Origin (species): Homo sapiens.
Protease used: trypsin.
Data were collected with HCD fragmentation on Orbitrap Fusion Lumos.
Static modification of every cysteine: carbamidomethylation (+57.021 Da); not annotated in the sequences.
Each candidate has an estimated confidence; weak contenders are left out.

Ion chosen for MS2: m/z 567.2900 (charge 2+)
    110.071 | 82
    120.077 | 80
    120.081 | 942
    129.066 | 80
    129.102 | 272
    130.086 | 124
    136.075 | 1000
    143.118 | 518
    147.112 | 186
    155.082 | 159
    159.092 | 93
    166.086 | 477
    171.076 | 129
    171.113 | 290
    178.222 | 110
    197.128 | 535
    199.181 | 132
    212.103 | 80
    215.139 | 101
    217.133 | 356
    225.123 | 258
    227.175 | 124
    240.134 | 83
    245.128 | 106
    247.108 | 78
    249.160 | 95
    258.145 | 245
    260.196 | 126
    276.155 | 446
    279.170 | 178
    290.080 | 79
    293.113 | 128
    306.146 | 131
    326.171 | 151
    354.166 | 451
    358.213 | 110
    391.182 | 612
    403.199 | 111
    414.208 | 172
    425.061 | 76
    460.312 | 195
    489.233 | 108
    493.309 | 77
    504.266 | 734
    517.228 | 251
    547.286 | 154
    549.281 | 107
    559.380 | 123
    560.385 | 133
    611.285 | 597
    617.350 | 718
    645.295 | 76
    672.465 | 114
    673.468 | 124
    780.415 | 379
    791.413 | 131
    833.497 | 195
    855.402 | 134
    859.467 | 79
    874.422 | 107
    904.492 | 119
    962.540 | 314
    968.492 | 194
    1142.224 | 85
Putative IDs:
1. (pyro)-QLEYLIDEK, confident, 99%
Modifications: cyclisation to pyroglutamate on the N-terminus
Elemental formula: C52H80N10O18
Calculated mass: 1132.5652 Da
Error: +0.2 ppm
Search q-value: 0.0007
Organism: Homo sapiens
Stretches of unproven order: Q1-L2
Explained peaks:
136.075,immonium Y
504.266,y4+
617.350,y5+
391.182,y3+
197.128,a2+
354.166,b3+
276.155,y2+
780.415,y6+
129.102,y1-H2O+
225.123,b2+
517.228,b4+
258.145,y2-H2O+
147.112,y1+
326.171,a3+
199.181,internal LI-CO
293.113,internal EY
227.175,internal LI
130.086,y1-NH3+
489.233,a4+